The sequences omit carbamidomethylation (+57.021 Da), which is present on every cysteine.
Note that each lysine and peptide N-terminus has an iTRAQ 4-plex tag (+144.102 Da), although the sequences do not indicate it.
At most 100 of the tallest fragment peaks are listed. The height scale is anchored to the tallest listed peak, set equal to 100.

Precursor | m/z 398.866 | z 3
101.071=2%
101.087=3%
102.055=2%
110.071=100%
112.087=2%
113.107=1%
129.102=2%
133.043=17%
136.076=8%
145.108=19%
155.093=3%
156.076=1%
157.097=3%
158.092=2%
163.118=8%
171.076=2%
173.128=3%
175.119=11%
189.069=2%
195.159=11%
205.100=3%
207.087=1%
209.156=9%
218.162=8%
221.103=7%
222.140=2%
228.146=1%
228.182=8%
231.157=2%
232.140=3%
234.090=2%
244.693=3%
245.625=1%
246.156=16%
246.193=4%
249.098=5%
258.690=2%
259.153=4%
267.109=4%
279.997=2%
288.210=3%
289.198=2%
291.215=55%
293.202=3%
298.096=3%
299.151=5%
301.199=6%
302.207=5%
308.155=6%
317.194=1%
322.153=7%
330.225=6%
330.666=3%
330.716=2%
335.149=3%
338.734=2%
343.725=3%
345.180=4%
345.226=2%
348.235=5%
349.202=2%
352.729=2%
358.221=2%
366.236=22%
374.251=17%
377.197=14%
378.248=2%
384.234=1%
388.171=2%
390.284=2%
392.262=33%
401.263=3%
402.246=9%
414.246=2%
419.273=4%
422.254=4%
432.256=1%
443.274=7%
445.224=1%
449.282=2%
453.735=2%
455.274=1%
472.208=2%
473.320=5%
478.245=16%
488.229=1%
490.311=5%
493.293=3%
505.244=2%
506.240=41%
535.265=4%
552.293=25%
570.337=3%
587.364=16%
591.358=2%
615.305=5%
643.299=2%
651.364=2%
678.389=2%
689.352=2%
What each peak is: Imm-E = 102.055, Imm-H = 110.071, Imm-C(cam) = 133.043, tag ion = 145.108, a1 = 218.162, b1 = 246.156, EH-H2O internal = 249.098, EH internal = 267.109, y1 = 291.215, HC internal = 298.096, b4^2+ = 322.153, y4^2+ = 345.180, a2 = 349.202, y2-H2O = 374.251, b2 = 377.197, y2 = 392.262, a3 = 478.245, b3-H2O = 488.229, b3 = 506.240, y3-NH3 = 535.265, y3 = 552.293, a4 = 615.305, b4 = 643.299, y4 = 689.352
Sequences that fit:
  TMEHCTK 0.99
Modifications: only the fixed ones | Calculated mass: 1193.5776 Da | Precursor neutral mass: 1193.576 Da | Termini: one end was not made by the enzyme

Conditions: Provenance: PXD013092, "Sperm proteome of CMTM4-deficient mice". Sampled organism(s): Mus musculus. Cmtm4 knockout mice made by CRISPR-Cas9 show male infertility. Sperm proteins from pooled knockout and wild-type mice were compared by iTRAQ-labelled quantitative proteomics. Sample details: material: sperm; itraq mix: Cmtm4 knockout and wild type. Enzyme: trypsin. These spectra were measured on Q Exactive.